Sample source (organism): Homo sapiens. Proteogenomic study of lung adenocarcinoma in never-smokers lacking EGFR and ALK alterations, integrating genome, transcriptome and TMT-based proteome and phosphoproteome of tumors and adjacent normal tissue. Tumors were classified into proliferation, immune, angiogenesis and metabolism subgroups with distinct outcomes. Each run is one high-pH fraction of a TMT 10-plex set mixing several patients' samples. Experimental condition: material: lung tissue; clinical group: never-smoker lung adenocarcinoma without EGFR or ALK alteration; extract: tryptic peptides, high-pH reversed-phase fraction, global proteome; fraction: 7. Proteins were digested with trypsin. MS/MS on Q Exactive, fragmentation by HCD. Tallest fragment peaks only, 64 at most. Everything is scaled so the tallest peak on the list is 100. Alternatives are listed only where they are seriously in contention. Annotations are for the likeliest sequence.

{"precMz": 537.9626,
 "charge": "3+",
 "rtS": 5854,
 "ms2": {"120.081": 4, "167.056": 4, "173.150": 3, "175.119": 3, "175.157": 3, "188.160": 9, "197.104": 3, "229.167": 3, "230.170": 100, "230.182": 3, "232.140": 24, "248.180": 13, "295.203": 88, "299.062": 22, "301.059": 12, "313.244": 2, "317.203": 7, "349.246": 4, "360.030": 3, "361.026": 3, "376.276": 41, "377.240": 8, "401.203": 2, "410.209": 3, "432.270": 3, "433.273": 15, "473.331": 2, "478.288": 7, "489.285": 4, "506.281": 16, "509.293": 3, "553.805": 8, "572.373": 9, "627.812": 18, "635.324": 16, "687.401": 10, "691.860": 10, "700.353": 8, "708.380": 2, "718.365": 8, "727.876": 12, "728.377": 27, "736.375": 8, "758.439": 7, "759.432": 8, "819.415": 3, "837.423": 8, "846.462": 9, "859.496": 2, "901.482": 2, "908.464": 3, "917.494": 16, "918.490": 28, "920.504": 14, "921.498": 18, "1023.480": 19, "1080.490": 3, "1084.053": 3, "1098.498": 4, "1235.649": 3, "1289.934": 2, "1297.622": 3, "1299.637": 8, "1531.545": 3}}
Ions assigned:
376.276,y1 +K[TMT6plex]
295.203,y3^2+ +GR
489.285,y7^2+
553.805,y8^2+ +E
1235.649,y9 +E
377.240,b1 +[TMT6plex]-F
506.281,b2 +E
635.324,b3 +E
736.375,b4 +T
837.423,b5 +T
908.464,b6 +A
1023.480,b7 +D
1080.490,b8 +G
572.373,y3-NH3
687.401,y4-NH3
758.439,y5-NH3
859.496,y6-NH3
718.365,b4-H2O
819.415,b5-H2O
349.246,a1
478.288,a2
708.380,a4
120.081,imm(F)
230.170,intact tag
Candidate: [TMT6plex]-FEETTADGRK[TMT6plex] - 99%
Modifications: a TMT 6/10/11-plex tag on the N-terminus and a TMT 6/10/11-plex tag on K10
Elemental formula: C64[13C]8H116N16[15N]2O23
Monoisotopic mass: 1610.8670 Da
Backbone bonds with an ion: 9 of 9
Taxon: Homo sapiens
Neutral mass: 1610.866 Da
Residues whose order the peaks leave open: none